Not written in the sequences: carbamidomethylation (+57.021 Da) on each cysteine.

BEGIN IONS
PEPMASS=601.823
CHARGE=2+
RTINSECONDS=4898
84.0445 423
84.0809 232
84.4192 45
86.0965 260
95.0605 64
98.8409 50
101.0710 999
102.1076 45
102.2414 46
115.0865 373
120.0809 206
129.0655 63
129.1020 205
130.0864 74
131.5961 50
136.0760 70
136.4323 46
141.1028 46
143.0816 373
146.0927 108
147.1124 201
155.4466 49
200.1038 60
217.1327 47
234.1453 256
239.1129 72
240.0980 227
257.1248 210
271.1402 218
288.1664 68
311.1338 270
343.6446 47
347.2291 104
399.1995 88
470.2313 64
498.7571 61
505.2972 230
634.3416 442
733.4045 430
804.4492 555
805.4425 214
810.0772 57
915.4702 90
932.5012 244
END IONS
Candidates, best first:
1) AAQQAVESALSK, 0.99
Modified residues: none | Formula: C50H87N15O19 | Calculated monoisotopic mass: 1201.6303 Da | Matched intensity: 76% | Source protein: Small ribosomal subunit protein uS11 (rpsK, P56018) | Taxon: Helicobacter pylori | Measured neutral mass: 1201.631 Da | Cleavage: one end was not made by the enzyme
Labelled peaks:
84.0445: Imm-E-H2O
84.0809: Imm-K-NH3
86.0965: Imm-L/I
101.0710: Imm-Q
115.0865: a2
129.1020: y1-H2O
130.0864: y1-NH3
143.0816: b2
147.1124: y1
200.1038: int(AQ)
234.1453: y2
257.1248: int(QQ)
271.1402: b3
347.2291: y3
399.1995: b4
470.2313: b5
505.2972: y5
634.3416: y6
733.4045: y7
804.4492: y8
915.4702: y9-NH3
932.5012: y9

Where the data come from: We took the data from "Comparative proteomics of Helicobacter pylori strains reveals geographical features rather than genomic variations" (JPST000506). Recorded for this sample: organism: Helicobacter pylori. The proteins had been digested by trypsin.